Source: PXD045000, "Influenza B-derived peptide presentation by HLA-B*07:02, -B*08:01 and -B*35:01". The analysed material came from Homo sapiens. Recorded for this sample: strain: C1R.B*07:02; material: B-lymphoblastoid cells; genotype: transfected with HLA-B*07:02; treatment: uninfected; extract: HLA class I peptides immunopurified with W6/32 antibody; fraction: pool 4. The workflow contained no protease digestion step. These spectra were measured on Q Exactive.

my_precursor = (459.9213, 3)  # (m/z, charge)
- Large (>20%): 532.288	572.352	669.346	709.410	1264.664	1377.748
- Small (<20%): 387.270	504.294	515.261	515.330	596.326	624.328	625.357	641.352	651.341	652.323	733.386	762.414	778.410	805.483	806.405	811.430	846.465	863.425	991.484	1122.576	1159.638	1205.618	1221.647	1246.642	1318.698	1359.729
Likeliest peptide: RVFEHHGQVRL (very high, 99%)
Formula: C61H96N22O15
Calculated mass: 1376.7426 Da
Precursor mass error: -0.3 ppm
Matched intensity: 76%
Cleavages seen: 7 of 10
Measured neutral mass: 1376.742 Da
Order not fixed by the main ion series: F3-E4, V9-L11
Peak identities: 387.27: y3, 504.29: a4, 515.26: b4-NH3, 515.33: y4, 532.29: b4, 572.35: y5, 641.35: a5, 651.34: b5-H2O, 652.32: b5-NH3, 669.35: b5, 709.41: y6, 778.41: a6, 806.41: b6, 846.47: y7, 863.43: b7, 991.48: b8, 1122.58: y9, 1221.65: y10, 1377.75: prec